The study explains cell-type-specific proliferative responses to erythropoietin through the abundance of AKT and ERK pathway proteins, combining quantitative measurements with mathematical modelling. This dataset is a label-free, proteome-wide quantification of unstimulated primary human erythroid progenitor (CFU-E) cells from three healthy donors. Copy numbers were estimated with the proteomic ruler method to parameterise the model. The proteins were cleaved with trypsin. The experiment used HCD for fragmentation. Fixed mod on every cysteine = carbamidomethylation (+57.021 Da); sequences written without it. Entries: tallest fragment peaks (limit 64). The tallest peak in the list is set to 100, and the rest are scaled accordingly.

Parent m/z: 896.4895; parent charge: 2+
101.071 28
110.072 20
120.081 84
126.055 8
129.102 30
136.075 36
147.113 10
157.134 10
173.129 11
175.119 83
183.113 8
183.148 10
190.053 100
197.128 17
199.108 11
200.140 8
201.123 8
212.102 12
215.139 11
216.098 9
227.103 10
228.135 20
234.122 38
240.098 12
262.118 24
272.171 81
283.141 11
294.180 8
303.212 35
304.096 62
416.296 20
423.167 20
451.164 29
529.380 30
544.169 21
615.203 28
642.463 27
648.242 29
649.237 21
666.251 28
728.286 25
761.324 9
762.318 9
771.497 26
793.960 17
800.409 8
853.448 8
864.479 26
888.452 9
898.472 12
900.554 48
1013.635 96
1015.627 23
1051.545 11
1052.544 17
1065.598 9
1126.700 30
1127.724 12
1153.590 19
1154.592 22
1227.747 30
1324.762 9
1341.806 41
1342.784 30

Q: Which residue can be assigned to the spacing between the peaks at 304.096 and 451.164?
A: The peaks are 147.068 apart, matching phenylalanine (F) with residue mass 147.068.

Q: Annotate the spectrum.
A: Imm-F at 120.081, y1 at 175.119, b1 at 190.053, internal TI-18 at 197.128, internal TI at 215.139, internal NT at 216.098, internal NF-28 at 234.122, b2-64 at 240.098, internal NF at 262.118, y2 at 303.212, b2 at 304.096, y3 at 416.296, a3 at 423.167, b3 at 451.164, y4 at 529.380, y5 at 642.463, b5-18 at 648.242, b5 at 666.251, b6-18 at 761.324, b6-17 at 762.318, y6 at 771.497, prec-64^2 at 864.479, y7 at 900.554, y8 at 1013.635, y9 at 1126.700, y10 at 1227.747, y11-17 at 1324.762, y11 at 1341.806

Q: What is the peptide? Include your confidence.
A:
  [Acetyl]-M[Oxidation]NFNTILEEILIKR (0.99)

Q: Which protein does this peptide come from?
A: Tyrosine-protein kinase Tec (TEC, P42680), residues 1 to 14.

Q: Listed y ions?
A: y1, y2, y3, y4, y5, y6, y7, y8, y9, y10 and y11.

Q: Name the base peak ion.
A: The ion observed at m/z 190.053 is b1. It represents the first residue (M), charge 1+.

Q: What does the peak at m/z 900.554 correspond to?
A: Assignment for m/z 900.554: y7, i.e. the last 7 residues (EEILIKR), charge 1+.